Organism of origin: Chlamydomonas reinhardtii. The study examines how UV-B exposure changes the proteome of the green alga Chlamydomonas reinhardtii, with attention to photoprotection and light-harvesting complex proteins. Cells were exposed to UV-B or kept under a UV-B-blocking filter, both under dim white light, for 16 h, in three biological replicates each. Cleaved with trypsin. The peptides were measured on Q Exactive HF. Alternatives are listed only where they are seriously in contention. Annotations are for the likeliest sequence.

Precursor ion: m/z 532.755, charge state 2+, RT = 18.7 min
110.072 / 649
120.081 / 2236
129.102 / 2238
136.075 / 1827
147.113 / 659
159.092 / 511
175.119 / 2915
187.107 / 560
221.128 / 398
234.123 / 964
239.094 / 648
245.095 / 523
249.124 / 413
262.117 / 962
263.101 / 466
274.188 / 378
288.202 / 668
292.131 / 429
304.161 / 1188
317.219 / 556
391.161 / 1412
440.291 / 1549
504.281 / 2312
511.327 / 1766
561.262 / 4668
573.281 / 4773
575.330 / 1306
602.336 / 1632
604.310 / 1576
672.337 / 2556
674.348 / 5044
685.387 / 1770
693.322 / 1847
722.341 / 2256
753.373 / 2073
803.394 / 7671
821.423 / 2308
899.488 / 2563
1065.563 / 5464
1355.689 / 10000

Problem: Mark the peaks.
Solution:
120.081 → immonium F
175.119 → y1
234.123 → a2
245.095 → b2-NH3
262.117 → b2
304.161 → y2
391.161 → b3
561.262 → b5
674.348 → y6
803.394 → y7

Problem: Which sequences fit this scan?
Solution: NFELGAEER
Certainty: 99%

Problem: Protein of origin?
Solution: valine--tRNA ligase (CHLRE_07g350500v5, A0A2K3DL88), residues 55 to 63.

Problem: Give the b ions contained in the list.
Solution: b2, b3 and b5.